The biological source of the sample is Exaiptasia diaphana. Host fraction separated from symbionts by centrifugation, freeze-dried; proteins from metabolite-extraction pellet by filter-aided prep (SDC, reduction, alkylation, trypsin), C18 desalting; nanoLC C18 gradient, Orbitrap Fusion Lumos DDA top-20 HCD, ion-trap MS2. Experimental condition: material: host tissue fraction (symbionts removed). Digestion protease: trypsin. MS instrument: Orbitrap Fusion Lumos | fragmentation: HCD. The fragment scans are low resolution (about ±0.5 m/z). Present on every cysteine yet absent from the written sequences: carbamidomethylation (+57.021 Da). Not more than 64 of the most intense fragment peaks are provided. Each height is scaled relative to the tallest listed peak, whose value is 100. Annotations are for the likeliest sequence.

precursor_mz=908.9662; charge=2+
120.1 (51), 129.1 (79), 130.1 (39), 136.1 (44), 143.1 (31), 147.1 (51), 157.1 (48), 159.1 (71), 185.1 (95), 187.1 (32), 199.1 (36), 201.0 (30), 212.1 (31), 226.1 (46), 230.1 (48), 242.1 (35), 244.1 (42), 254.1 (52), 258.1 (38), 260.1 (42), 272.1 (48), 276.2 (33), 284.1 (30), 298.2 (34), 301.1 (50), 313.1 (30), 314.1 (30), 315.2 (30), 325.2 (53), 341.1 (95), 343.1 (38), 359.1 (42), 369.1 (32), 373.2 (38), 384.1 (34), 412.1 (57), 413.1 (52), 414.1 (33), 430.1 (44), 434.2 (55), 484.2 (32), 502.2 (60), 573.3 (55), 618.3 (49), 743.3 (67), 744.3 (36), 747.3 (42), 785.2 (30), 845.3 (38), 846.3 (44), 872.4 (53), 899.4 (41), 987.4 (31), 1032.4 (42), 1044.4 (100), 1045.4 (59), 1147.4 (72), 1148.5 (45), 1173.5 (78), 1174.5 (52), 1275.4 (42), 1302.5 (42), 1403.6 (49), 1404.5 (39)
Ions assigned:
147.1,y1 +K
260.1,y2 +L
373.2,y3 +I
502.2,y4 +E
573.3,y5 +A
743.3,y7 +GL
872.4,y8 +E
987.4,y9 +D
1044.4,y10 +G
1173.5,y11 +E
1302.5,y12 +E
1403.6,y13 +T
185.1,b2 +LA
272.1,b3 +S
343.1,b4 +A
157.1,a2
244.1,a3
744.3,y7 13C
1045.4,y10 13C
1174.5,y11 13C
1404.5,y13 13C
Possible peptides:
#1 LASAATEEGDEGLAEILK 99%
Modified residues: none
Mass error: +4.2 ppm
Share of listed intensity explained: 37%
Bond coverage: 15 of 17
Taxon: Exaiptasia diaphana
Measured neutral mass: 1815.918 Da
Order not shown by the fragments: L1-A2, G12-L13